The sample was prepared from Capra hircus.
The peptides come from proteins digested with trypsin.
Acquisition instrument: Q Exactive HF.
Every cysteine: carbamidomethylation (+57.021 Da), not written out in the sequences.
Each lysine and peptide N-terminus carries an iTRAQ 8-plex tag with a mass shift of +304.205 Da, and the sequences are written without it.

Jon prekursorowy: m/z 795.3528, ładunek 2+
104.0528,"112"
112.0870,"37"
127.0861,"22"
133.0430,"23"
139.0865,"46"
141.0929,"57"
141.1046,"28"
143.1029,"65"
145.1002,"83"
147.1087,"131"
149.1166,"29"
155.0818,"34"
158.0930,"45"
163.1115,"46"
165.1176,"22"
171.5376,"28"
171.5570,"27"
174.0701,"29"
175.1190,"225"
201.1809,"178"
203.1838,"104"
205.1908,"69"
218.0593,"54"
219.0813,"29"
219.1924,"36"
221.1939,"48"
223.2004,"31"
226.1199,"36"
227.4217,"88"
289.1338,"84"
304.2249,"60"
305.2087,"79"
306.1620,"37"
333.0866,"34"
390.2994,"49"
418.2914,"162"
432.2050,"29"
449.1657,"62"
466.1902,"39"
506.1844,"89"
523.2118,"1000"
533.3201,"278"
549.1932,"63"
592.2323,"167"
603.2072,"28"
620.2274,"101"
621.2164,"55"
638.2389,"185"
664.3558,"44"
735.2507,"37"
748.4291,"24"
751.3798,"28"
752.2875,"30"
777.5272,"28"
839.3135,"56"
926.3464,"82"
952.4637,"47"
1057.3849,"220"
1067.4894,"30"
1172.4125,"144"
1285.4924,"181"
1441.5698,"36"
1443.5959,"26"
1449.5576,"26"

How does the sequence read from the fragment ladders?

The 2+ precursor at m/z 795.3528 corresponds to a neutral mass of 1588.691 Da.

y series, read from the C-terminus, beginning at water plus a proton (19.018):
y1 175.1190: +156.1012 = R
y2 306.1620: +131.0430 = M
y3 466.1902: +160.0282 = C(+57.02)
y4 523.2118: +57.0216 = G
y5 638.2389: +115.0271 = a mass that would fit D
y6 752.2875: +114.0486 = N
y7 839.3135: +87.0260 = S
y8 926.3464: +87.0329 = S
y9 1057.3849: +131.0385 = M
y10 1172.4125: +115.0276 = D
What remains between the final y ion and the whole peptide (MH+)? 417.29 = L/I with the terminal +304.21

b series, reading in from the N-terminus, initial value a proton (1.007):
b2 533.3201: +532.3128 = a gap consistent with D + L/I, or E + V, or M + P, after taking off the terminal +304.21
b? 952.4637: +419.1436 = an unread stretch
b? 1067.4894: +115.0257 = a mass that would fit D

Reading, N- to C-terminus: LDMSSN<gap 115.0257>GCMR (unresolved stretches are given as masses). Any L could be I.

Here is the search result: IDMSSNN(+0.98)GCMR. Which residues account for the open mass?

115.0257: N(+0.98), 115.027 by calculation
Calculated mass 1588.695 Da; observed 1588.691 Da.

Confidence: almost certain
Peaks accounted for:
Imm-M 104.0528
Imm-R-17 112.0870
Imm-C(cam) 133.0430
y1-17 158.0930
y1 175.1190
internal GC 218.0593
internal MS 219.0813
y2-17 289.1338
y2 306.1620
internal N(+0.98)GC 333.0866
a1 390.2994
y3-17 449.1657
y3 466.1902
y4-17 506.1844
y4 523.2118
b2 533.3201
y5-17 621.2164
y5 638.2389
y6-17 735.2507
y6 752.2875
y7 839.3135
y8 926.3464
b6 952.4637
y9 1057.3849
b7 1067.4894
y10 1172.4125